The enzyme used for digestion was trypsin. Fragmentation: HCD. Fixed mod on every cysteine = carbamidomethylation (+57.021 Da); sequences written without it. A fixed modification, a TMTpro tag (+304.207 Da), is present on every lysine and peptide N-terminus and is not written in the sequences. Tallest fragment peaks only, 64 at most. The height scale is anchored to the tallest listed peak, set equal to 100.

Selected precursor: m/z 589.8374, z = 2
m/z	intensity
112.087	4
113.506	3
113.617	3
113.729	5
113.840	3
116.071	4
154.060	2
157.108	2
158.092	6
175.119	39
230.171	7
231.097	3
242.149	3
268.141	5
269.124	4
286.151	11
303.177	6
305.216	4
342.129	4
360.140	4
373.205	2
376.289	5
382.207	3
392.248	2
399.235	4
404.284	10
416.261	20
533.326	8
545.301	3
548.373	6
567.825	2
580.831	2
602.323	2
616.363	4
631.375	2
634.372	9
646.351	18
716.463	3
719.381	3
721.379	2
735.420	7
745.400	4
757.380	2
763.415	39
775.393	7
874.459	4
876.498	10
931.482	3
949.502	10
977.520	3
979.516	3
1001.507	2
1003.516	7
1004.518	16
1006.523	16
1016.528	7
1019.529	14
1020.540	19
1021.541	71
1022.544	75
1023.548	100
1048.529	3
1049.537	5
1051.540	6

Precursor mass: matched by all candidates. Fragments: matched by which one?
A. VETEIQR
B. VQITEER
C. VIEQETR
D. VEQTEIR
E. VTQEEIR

A.

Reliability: strong, 95%
Peak annotations:
112.087: immonium R-NH3
157.108: y1-H2O
158.092: y1-NH3
175.119: y1
286.151: y2-NH3
303.177: y2
305.216: cleaved tag
342.129: internal ETE-H2O
360.140: internal ETE
376.289: a1
399.235: y3-NH3
404.284: b1
416.261: y3
533.326: b2
545.301: y4
580.831: p-H2O++
616.363: b3-H2O
634.372: b3
646.351: y5
735.420: a4
745.400: b4-H2O
757.380: y6-H2O
763.415: b4
775.393: y6
876.498: b5